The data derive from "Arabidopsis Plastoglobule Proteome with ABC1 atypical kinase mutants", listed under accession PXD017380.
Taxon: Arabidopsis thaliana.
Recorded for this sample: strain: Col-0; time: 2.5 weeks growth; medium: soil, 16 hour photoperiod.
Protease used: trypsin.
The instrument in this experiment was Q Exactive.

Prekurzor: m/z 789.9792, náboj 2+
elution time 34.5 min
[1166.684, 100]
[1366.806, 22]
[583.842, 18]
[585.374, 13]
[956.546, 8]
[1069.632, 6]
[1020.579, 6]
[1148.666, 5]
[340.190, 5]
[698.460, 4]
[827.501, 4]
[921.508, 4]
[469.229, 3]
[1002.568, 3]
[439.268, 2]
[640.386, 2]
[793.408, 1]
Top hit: VISIPLEELPNKVK
Reliability: near certain
PTMs: none; Elemental formula: C73H127N17O21; Mass error: +2.9 ppm; Cleavages seen: 8 of 13; Stretches of unproven order: V1-I2, P10-K14
Explained peaks: 340.190 (int. PLE) | 439.268 (int. PNKV) | 469.229 (int. PLEE) | 583.842 (y10 2+) | 585.374 (y5) | 640.386 (y11 2+) | 698.460 (y6) | 827.501 (y7) | 956.546 (y8) | 1069.632 (y9) | 1148.666 (y10-H2O) | 1166.684 (y10) | 1366.806 (y12)